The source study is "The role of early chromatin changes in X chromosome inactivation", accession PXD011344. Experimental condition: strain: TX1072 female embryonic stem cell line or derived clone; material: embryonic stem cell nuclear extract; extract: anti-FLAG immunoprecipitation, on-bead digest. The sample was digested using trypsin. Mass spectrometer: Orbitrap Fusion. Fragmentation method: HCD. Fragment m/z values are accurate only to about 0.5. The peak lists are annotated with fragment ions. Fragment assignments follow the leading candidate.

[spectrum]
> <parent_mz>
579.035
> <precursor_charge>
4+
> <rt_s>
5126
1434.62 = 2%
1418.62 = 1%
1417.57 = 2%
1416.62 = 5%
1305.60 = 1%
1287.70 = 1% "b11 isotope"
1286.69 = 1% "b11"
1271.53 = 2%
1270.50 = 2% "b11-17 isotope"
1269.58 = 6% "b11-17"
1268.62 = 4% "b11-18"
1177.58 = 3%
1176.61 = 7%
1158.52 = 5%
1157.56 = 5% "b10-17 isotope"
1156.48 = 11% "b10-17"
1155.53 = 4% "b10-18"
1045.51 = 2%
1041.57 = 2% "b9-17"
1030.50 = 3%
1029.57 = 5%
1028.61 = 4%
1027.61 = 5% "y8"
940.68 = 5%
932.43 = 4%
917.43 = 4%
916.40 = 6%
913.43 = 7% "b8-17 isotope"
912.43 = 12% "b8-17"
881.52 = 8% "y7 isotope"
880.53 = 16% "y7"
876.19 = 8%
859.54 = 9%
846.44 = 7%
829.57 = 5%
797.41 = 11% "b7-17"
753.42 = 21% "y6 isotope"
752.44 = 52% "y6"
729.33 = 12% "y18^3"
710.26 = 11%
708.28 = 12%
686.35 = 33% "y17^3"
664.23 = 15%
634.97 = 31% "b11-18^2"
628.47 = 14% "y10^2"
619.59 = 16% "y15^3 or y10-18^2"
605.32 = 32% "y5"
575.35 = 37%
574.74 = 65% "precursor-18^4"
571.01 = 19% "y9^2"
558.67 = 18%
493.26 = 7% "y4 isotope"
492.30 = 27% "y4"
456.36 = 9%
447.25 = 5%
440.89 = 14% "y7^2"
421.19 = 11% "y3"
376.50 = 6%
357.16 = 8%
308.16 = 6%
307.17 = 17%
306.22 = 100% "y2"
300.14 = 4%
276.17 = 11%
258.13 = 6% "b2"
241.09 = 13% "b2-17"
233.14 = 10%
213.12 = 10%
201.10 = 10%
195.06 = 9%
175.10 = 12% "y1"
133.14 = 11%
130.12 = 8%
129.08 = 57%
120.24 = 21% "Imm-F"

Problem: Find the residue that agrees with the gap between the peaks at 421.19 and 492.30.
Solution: Between the peaks lies a gap of 71.11, matching alanine (A), for which the residue mass is 71.04.

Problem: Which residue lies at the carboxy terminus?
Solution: Arginine, symbol R.

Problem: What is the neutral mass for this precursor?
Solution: Subtract 1.00728 from the m/z and multiply the result by 4: 2312.111 Da.

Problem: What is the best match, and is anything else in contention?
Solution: QEAERLSDEDLFKFLADMR
Chance of being right: 99%
Lower-ranked matches: none